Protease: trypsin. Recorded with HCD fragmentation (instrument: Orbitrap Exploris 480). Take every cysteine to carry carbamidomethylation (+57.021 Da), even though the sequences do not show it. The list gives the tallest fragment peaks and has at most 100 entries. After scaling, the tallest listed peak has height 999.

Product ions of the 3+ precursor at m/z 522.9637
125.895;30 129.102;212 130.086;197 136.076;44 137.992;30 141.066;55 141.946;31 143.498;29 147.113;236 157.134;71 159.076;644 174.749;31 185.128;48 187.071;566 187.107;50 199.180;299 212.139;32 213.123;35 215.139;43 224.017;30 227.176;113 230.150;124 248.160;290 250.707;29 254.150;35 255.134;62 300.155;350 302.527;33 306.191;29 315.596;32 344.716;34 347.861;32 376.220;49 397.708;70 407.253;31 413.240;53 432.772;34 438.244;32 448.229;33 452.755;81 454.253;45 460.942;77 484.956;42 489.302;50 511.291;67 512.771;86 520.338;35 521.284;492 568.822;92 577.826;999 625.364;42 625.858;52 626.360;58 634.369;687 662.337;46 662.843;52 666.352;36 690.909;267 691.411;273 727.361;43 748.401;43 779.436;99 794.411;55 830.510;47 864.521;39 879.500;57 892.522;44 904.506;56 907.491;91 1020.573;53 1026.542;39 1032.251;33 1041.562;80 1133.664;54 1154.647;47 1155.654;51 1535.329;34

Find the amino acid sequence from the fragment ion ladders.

Taking the precursor at m/z 522.9637 with its charge of 3+, we get a neutral mass of 1565.869 Da.

Reading the y ions from the C-terminus, with water plus a proton (19.018) as the start:
y1 147.113: +128.095 = K
y2 248.160: +101.047 = T
y3 376.220: +128.060 = Q
y4 489.302: +113.082 = L/I
y6 748.401: +259.099 = maybe C(+57.02) + V, or M + Q; order not shown
y7 904.506: +156.105 = R
y8 1041.562: +137.056 = H
y9 1154.647: +113.085 = L/I
Last y ion to whole peptide (MH+): 412.23 = an unassigned stretch

b ladder, starting at 1.007 for a proton, read from the N-terminus:
b? 187.071: +186.064 = maybe W, or A + D, or E + G; order not shown
b? 300.155: +113.084 = L/I
b? 413.240: +113.085 = L/I

What the steps support is <186.064>LLLHR<259.099>LQTK; they leave the rest open. Any L could be I.

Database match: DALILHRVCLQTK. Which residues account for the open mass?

186.064 = DA (calculated 186.064)
259.099 = VC[+57.0215] (calculated 259.099)
Whole peptide: calculated 1565.871 Da, measured 1565.869.

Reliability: high
Ion assignments: 577.826 y(9) 2+, 634.369 y(10) 2+, 159.076 a(2), 187.071 b(2), 521.284 y(8) 2+, 300.155 b(3), 199.180 internal-LI-CO, 248.160 y(2), 691.411 y(11) 2+ isotope, 690.909 y(11) 2+, 147.113 y(1), 129.102 y(1)-H2O, 130.086 y(1)-NH3, 230.150 y(2)-H2O, 227.176 internal-LI, 568.822 y(9)-H2O 2+, 512.771 y(8)-NH3 2+, 452.755 y(7) 2+, 1041.562 y(8), 460.942 y(11) 3+, 157.134 internal-AL-CO, 626.360 y(10)-NH3 2+ isotope, 904.506 y(7), 413.240 b(4), 625.858 y(10)-NH3 2+, 1155.654 y(9) isotope, 489.302 y(4), 376.220 y(3), 185.128 internal-AL, 1154.647 y(9), 748.401 y(6), 625.364 y(10)-H2O 2+, 520.338 internal-ILHR, 407.253 internal-LHR